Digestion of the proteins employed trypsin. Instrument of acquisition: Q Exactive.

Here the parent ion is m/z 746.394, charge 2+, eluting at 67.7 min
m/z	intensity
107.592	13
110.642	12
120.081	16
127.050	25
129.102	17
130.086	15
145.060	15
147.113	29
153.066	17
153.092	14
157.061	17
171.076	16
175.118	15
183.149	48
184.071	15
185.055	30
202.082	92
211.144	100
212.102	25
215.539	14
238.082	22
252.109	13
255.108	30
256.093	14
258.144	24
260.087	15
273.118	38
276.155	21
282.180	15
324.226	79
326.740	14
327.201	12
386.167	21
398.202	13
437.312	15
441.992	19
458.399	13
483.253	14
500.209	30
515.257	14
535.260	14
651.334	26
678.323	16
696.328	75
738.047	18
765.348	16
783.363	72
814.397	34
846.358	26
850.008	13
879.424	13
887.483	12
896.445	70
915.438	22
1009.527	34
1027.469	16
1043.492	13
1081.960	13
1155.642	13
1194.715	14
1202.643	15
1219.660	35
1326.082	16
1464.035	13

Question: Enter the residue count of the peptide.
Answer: Peptide length = 14 residues.

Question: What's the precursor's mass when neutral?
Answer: From (m/z − 1.00728) × 2 we get 1490.773 Da.

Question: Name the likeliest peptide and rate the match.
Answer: NSAPLIISPVNHTE
Est. probability: 0.85
Not ruled out: NSAPLILSPVNHTE, probability 0.15
I/L variants: identical fragment masses.

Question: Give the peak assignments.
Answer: 184.071 [b2-H2O] | 185.055 [b2-NH3] | 202.082 [b2] | 255.108 [b3-H2O] | 256.093 [b3-NH3] | 273.118 [b3] | 282.180 [int. APL] | 324.226 [int. PLI] | 386.167 [y3] | 398.202 [int. SPVN] | 437.312 [int. PLII] | 483.253 [b5] | 500.209 [y4] | 678.323 [y6-H2O] | 696.328 [y6] | 765.348 [y7-H2O] | 783.363 [y7] | 879.424 [y8-NH3] | 896.445 [y8] | 1009.527 [y9] | 1202.643 [y11-NH3] | 1219.660 [y11]

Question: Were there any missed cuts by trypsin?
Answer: None present.